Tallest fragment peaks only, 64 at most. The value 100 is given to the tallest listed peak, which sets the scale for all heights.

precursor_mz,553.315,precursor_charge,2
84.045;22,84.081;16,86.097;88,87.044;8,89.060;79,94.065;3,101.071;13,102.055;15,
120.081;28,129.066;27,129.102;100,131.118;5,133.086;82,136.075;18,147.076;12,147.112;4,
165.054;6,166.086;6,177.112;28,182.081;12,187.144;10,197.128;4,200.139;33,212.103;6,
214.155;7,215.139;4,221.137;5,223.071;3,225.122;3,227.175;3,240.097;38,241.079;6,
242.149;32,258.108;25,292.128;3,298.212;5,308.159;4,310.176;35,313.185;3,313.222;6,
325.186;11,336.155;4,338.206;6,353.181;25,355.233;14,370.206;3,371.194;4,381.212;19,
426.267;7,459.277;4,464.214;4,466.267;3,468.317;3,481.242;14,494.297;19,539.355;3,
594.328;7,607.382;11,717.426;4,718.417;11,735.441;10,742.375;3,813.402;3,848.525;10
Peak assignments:
mz,ion
182.081,y1+ +Y
310.176,y2+ +K
381.212,y3+ +A
494.297,y4+ +L
607.382,y5+ +I
735.441,y6+ +Q
848.525,y7+ +I
258.108,b2+ +EQ
371.194,b3+ +I
718.417,y6-NH3+
240.097,b2-H2O+
241.079,b2-NH3+
353.181,b3-H2O+
481.242,b4-H2O+
594.328,b5-H2O+
102.055,a1+
298.212,int. ILA
313.222,int. LAK
355.233,int. IQI
370.206,int. QIQ
426.267,int. QILA
468.317,int. IQIL
84.045,imm. E-H2O
84.081,imm. K-NH3
86.097,imm. L/I
101.071,imm. Q
136.075,imm. Y
Likeliest peptide: EQIQILAKY
How sure: firm
Molecular formula: C51H84N12O15
Theoretical neutral mass: 1104.6179 Da
Bond coverage: 7 of 8
Precursor neutral mass: 1104.615 Da
Order not fixed by the main ion series: E1-Q2

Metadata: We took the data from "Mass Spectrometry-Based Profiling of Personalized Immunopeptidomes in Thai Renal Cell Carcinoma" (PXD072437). The specimen is from Homo sapiens. Experimental condition: material: kidney tumour tissue; clinical group: renal cell carcinoma; extract: HLA class I immunopeptides (W6/32 immunoprecipitation); fraction: 4. There was no protease digestion in this experiment. Instrument | Q Exactive HF.